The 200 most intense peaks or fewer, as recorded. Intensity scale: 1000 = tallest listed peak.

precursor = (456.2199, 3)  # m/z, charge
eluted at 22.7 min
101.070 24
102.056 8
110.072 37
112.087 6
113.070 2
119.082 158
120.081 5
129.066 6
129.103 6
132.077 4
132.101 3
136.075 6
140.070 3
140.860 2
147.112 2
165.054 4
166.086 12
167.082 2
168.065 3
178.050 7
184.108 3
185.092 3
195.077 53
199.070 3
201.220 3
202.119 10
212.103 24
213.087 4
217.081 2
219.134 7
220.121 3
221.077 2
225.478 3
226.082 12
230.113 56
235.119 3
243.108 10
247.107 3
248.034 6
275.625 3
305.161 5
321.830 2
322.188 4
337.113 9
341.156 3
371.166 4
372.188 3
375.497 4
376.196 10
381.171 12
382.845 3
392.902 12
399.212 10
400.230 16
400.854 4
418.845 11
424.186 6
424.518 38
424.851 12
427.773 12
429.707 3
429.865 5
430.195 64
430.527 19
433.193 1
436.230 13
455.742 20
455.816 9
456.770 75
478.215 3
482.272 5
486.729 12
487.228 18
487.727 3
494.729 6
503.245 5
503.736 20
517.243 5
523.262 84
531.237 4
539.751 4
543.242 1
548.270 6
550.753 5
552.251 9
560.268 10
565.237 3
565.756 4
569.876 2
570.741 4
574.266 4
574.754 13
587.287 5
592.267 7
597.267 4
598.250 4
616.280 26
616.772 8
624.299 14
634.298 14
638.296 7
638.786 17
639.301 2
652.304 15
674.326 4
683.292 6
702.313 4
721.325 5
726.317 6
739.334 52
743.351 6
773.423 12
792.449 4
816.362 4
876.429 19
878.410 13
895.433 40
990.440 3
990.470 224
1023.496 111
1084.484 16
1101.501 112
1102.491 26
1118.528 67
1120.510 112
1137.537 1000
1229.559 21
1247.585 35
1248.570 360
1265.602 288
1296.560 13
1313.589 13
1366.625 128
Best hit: TQNQRSESNRF
Chance of being right: 99%
Chemical formula: C54H87N21O21
Theoretical neutral mass: 1365.6385 Da
Precursor mass error: -0.5 ppm
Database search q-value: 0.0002
Taxon: Homo sapiens
Stretches of unproven order: none
Peak labels:
ion	m/z
y(1)	166.09
y(2)	322.19
y(3)	436.23
y(4)	523.26
y(5)	652.30
y(6)	739.33
y(7)	895.43
y(8)	1023.50
y(9)	1137.54
y(10)	1265.60
b(2)	230.11
y(2)-17	305.16
y(5)-18	634.30
y(6)-18	721.33
y(7)-17	878.41
y(8)-18^2	503.25
y(8)-17^2	503.74
y(9)-17	1120.51
y(9)-18^2	560.27
y(10)-18	1247.59
y(10)-17	1248.57
y(10)-18^2	624.30
b(2)-18	212.10
b(2)-17	213.09
a(2)	202.12
int(SE-18)	199.07
int(SE)	217.08
int(QN)	243.11
int(QNQ)	371.17
int(NQR)	399.21
int(ESNR)	487.23
imm(Q)	101.07
imm(E)	102.06
imm(R-17)	112.09
imm(F)	120.08

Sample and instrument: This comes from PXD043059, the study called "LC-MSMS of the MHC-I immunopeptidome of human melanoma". Sample source (organism): Homo sapiens. Sample conditions: extract: MHC class I immunoprecipitated peptides. Protease: none. MS instrument: orbitrap.